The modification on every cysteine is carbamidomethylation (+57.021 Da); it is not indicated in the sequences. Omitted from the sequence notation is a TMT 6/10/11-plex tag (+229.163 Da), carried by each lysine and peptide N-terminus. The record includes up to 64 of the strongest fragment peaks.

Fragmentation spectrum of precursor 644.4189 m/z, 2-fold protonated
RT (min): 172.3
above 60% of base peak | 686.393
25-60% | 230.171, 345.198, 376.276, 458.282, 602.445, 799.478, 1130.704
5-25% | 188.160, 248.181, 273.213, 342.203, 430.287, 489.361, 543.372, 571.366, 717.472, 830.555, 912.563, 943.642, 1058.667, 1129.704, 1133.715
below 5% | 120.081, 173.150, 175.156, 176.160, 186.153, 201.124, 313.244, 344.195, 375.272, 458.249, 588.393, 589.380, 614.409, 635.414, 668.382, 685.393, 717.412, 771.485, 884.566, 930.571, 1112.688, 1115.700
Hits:
#1 DIIDIIK, probability 75%
#2 DLLDLIK, probability 25%
The sequence fits with Ile and with Leu.
Measured neutral mass: 1286.823 Da
Ions assigned, taking the likeliest candidate: {"y(1)": 376.276, "y(2)": 489.361, "y(3)": 602.445, "y(4)": 717.472, "y(5)": 830.555, "y(6)": 943.642, "b(1)": 345.198, "b(2)": 458.282, "b(3)": 571.366, "b(4)": 686.393, "b(5)": 799.478, "b(6)": 912.563, "b(4)-H2O": 668.382, "a(2)": 430.287, "a(3)": 543.372, "a(5)": 771.485, "a(6)": 884.566, "prec-H2O++": 635.414, "int IID": 342.203, "tag ion": 230.171}

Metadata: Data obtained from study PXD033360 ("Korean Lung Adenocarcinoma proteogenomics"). Sampled organism(s): Homo sapiens. The sample: material: lung tissue; clinical group: never-smoker lung adenocarcinoma without EGFR or ALK alteration; extract: tryptic peptides, high-pH reversed-phase fraction, global proteome; fraction: 14. enzyme=trypsin. Instrument: Q Exactive; fragmentation: HCD.